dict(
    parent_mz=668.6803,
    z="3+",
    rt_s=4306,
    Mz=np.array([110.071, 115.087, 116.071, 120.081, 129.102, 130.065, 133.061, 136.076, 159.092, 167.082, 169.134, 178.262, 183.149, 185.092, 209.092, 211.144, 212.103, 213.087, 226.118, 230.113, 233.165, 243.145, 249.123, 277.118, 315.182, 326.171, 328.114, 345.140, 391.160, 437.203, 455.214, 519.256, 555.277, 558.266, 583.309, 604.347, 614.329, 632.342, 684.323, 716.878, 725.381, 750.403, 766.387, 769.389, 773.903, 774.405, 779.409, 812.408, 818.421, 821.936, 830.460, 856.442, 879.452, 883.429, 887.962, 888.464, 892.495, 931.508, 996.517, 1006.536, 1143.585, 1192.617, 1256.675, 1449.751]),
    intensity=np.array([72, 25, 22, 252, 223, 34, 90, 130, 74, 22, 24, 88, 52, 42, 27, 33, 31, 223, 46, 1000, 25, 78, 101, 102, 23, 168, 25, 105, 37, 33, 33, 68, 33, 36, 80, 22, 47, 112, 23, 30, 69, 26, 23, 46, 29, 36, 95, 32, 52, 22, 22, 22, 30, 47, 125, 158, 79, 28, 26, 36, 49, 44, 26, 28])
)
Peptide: FENKIFLNWKEPLDPN [confident]
Theoretical neutral mass: 2003.0153 Da | Mass error: +1.9 ppm | Bond coverage: 14 of 15 | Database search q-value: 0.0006 | Protein match: Receptor-type tyrosine-protein phosphatase kappa (PTPRK, Q15262) | Protein's organism: Homo sapiens | Measured neutral mass: 2003.019 Da | Residues the ladder does not order: F1-E2
Ions assigned: 133.061 y1, 230.113 y2, 345.140 y3, 555.277 y5, 684.323 y6, 812.408 y7, 277.118 b2, 391.160 b3, 519.256 b4, 632.342 b5, 779.409 b6, 892.495 b7, 1006.536 b8, 1192.617 b9, 1449.751 b11, 725.381 b11++, 773.903 b12++, 887.962 b14++, 212.103 y2-H2O, 213.087 y2-NH3, 328.114 y3-NH3, 614.329 b5-H2O, 821.936 b13-NH3++, 879.452 b14-NH3++, 249.123 a2, 604.347 a5, 183.149 PL-CO internal, 211.144 PL internal, 243.145 NK internal, 315.182 WK internal, 326.171 PLD internal, 455.214 EPLD internal, 558.266 NWKE internal, 120.081 immonium F, 159.092 immonium W, 774.405 b12++ isotope, 888.464 b14++ isotope

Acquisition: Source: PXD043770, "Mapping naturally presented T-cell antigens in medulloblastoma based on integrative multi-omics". Species of origin: Homo sapiens. Sample conditions: material: brain tumor tissue; clinical group: medulloblastoma; extract: HLA class II immunoprecipitation (Tü39 and L243). No protease was added before measurement. Spectra were recorded on Orbitrap Fusion Lumos using HCD fragmentation.